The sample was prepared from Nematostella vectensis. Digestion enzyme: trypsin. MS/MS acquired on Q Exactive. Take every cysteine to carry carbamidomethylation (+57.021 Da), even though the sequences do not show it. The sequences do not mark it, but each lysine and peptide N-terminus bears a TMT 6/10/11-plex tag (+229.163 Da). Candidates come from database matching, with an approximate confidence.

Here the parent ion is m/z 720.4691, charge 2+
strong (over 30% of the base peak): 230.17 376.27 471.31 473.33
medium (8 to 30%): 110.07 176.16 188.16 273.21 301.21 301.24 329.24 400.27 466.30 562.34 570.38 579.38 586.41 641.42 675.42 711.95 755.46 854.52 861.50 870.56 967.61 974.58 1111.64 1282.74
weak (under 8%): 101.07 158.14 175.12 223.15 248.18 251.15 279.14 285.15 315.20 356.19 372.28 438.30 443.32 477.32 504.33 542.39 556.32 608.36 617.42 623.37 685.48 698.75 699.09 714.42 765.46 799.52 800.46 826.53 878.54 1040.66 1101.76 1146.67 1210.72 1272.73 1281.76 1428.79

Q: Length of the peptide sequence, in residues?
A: 10 residues long.

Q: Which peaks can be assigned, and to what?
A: {"y1": 376.27, "y2": 473.33, "y3": 586.41, "y4": 685.48, "y5": 799.52, "y6": 870.56, "y8": 1040.66, "b1": 301.21, "b2": 400.27, "b3": 471.31, "b4": 570.38, "b5": 641.42, "b6": 755.46, "b7": 854.52, "b8": 967.61, "a1": 273.21, "a2": 372.28, "a3": 443.32, "a4": 542.39, "a7": 826.53, "parent-17^2+": 711.95, "internal VAN": 285.15, "internal AVAN": 356.19, "intact tag": 230.17}

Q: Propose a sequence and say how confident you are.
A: AVAVANVLPK (confidence 0.99)

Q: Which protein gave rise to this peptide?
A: Sperm-associated antigen 6 (NEMVEDRAFT_v1g184716, A7S260), residues 373 to 382.

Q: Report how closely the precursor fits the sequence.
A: Theoretical m/z = 720.4711, thus error = -2.8 ppm.

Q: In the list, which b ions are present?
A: b1, b2, b3, b4, b5, b6, b7 and b8.

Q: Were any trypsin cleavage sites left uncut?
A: No.